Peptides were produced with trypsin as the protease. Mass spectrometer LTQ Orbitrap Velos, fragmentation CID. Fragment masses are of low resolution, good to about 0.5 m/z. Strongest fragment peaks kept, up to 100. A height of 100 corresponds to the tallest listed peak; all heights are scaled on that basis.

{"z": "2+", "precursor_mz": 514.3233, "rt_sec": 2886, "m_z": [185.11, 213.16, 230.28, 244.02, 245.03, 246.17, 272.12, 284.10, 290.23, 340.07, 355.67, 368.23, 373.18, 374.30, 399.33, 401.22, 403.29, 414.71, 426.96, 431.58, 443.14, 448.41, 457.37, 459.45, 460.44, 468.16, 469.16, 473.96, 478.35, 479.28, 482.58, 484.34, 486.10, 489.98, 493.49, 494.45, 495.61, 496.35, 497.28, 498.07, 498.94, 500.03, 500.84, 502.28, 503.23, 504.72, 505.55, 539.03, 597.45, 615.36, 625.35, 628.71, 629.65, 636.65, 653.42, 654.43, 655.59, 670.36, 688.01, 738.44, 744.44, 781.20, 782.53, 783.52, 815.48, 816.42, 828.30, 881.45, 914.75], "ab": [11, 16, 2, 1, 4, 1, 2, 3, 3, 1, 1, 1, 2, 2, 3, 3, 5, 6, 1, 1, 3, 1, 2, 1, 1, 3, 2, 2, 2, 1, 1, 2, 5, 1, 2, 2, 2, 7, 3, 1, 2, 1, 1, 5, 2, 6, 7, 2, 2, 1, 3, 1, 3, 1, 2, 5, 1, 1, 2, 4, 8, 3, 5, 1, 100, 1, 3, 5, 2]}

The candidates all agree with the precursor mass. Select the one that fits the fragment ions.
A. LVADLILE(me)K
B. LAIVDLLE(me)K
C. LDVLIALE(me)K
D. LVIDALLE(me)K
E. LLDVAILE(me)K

LVADLILE(me)K, labeled A. In terms of matched b and y ions, the counts are 14 for A, 8 for B, 8 for C, 9 for D and 8 for E.

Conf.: 0.90
What each peak is: 185.11 is a2, 213.16 is b2, 284.10 is b3, 290.23 is y2, 403.29 is y3, 625.35 is b6, 738.44 is b7, 744.44 is y6, 815.48 is y7, 816.42 is y7 13C, 881.45 is b8